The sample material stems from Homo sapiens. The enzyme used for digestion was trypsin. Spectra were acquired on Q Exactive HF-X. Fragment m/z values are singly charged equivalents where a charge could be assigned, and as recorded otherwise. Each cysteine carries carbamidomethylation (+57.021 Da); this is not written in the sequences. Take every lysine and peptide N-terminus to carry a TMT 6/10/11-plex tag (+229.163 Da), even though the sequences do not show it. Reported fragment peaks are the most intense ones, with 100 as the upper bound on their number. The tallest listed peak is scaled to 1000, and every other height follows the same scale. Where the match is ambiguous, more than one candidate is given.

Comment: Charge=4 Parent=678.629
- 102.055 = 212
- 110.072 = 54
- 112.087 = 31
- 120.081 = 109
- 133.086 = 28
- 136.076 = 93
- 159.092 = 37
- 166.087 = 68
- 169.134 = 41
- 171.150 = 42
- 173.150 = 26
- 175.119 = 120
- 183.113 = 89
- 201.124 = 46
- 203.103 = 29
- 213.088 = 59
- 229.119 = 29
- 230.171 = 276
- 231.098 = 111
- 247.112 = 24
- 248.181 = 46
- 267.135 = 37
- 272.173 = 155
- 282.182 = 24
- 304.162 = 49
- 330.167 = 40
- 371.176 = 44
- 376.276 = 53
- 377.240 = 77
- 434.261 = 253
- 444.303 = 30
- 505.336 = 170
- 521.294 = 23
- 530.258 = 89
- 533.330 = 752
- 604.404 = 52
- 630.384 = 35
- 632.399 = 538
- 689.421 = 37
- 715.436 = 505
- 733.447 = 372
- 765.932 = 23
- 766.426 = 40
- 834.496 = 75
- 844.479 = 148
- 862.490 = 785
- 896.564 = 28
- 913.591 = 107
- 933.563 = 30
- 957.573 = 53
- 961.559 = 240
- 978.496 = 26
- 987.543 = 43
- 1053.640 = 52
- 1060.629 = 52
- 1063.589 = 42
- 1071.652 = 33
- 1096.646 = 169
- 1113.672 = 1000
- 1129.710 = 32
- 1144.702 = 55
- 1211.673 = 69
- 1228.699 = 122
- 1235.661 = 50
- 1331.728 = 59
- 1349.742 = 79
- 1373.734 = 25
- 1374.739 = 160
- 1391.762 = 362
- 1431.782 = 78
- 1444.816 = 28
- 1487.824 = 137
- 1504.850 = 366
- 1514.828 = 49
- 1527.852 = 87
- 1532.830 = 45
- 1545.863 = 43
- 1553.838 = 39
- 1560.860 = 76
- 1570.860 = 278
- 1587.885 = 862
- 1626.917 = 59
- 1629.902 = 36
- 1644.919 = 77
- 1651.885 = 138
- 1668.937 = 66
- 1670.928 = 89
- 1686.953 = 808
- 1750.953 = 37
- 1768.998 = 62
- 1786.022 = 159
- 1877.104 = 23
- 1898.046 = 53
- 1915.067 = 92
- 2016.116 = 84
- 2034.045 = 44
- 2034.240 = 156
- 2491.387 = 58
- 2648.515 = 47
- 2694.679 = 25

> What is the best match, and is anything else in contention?
FGVVTEVVM[+15.9949]IYDAEKQRPR
Confidence: 0.99

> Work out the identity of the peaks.
immonium E (102.055); immonium R-NH3 (112.087); immonium F (120.081); immonium Y (136.076); y1 (175.119); internal VT-H2O (183.113); internal VT (201.124); internal TE-CO (203.103); internal TE-H2O (213.088); internal EV (229.119); intact tag (230.171); internal TE (231.098); internal VM[+15.9949] (247.112); y2 (272.173); internal VTE (330.167); b1 (377.240); b2 (434.261); a3 (505.336); b3 (533.330); a4 (604.404); b4 (632.399); b5-H2O (715.436); b5 (733.447); a6 (834.496); b6-H2O (844.479); b6 (862.490); y5-NH3 (896.564); y5 (913.591); a7 (933.563); b7 (961.559); b8 (1060.629); y7-NH3 (1096.646); y7 (1113.672); y8-NH3 (1211.673); y8 (1228.699); y9-NH3 (1374.739); y9 (1391.762); y10-NH3 (1487.824); y10 (1504.850); y11-CH4SO (1587.885); y11 (1651.885); y12-CH4SO (1686.953); y12 (1750.953); y13-CH4SO (1786.022); y14-CH4SO (1915.067); y15-CH4SO (2016.116)

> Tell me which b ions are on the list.
b1, b2, b3, b4, b5, b6, b7 and b8.